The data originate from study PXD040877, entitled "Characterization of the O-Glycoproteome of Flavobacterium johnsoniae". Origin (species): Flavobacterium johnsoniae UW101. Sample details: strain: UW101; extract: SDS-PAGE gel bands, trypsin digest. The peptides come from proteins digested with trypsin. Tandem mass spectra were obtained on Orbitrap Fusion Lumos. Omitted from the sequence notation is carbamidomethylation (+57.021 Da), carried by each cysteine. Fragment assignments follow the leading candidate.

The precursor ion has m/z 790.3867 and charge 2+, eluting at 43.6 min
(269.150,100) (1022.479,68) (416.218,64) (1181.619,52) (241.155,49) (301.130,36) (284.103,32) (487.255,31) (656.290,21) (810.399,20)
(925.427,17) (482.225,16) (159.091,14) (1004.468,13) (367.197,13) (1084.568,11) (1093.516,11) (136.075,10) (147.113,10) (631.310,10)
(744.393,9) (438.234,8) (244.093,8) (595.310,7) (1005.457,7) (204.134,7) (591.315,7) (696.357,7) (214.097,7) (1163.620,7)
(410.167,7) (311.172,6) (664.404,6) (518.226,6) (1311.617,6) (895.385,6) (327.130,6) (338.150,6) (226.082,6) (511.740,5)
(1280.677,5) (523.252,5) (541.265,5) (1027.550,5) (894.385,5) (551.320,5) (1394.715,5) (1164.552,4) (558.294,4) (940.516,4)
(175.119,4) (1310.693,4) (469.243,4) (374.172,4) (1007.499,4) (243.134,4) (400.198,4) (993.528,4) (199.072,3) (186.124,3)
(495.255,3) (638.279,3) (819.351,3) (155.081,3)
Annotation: 147.113 y1+ +K; 204.134 y2+ +G; 367.197 y3+ +Y; 482.225 y4+ +D; 595.310 y5+ +I; 696.357 y6+ +T; 810.399 y7+ +N; 925.427 y8+ +D; 1022.479 y9+ +P; 511.740 y9++; 1093.516 y10+ +A; 1164.552 y11+ +A; 1311.617 y12+ +F; 269.150 b2+ +(+26)-IE; 416.218 b3+ +F; 487.255 b4+ +A; 558.294 b5+ +A; 186.124 y2-H2O+; 1004.468 y9-H2O+; 1005.457 y9-NH3+; 469.243 b4-H2O+; 241.155 a2+; 327.130 int(PDN); 541.265 int(PDNTI); 656.290 int(PDNTID); 136.075 imm Y
Plausible peptides: {"(+26)-IEFAAPDNTIDYGK": "good, 85%", "another sequence or form": "speculative, 15%"}
Calculated monoisotopic mass: 1578.7566 Da; Mass error: +1.4 ppm; Matched intensity: 61%; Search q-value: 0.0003; Source protein: DUF1573 domain-containing protein (Fjoh_2277, A5FHL9); Measured neutral mass: 1578.759 Da